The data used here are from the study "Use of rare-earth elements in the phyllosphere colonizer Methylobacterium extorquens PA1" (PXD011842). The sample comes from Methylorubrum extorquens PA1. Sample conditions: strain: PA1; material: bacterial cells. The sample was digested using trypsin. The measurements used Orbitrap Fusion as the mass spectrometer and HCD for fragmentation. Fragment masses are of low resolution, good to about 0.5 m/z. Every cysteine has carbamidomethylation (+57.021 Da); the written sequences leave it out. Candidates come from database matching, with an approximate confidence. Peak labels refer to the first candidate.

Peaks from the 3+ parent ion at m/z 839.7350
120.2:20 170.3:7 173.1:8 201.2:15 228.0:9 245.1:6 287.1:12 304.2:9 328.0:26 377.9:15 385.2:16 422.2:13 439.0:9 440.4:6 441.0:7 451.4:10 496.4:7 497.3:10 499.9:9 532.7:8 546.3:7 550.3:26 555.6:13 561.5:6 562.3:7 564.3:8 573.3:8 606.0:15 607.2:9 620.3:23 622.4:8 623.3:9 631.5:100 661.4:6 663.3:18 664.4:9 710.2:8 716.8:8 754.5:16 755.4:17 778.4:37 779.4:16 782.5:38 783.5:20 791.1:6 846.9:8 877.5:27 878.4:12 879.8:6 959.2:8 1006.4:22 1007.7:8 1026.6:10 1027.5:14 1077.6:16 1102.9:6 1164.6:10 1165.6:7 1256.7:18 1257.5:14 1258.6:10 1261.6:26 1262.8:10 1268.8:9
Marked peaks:
422.2  y3 +CSR
550.3  y4 +Q
663.3  y5 +I
778.4  y6 +D
877.5  y7 +V
1077.6  y9 +AE
1164.6  y10 +S
1261.6  y11 +P
631.5  y11²⁺
791.1  y20³⁺
304.2  b2 +FR
201.2  b3²⁺ +P
782.5  b6 +SFF
440.4  b7²⁺ +P
1026.6  b8 +F
564.3  b9²⁺ +T
1256.7  b10 +E
622.4  y11-H2O²⁺
754.5  a6
120.2  imm F
664.4  y5 M+1
779.4  y6 M+1
783.5  b6 M+1
878.4  y7 M+1
1165.6  y10 M+1
1257.5  b10 M+1
1262.8  y11 M+1
Peptide matches:
1. FRPSFFPFTEPSAEVDIQCSR (0.99)
Molecular formula: C114H165N29O34S | Calculated monoisotopic mass: 2516.1794 Da | Matched intensity: 57% | Bonds covered: 15 of 20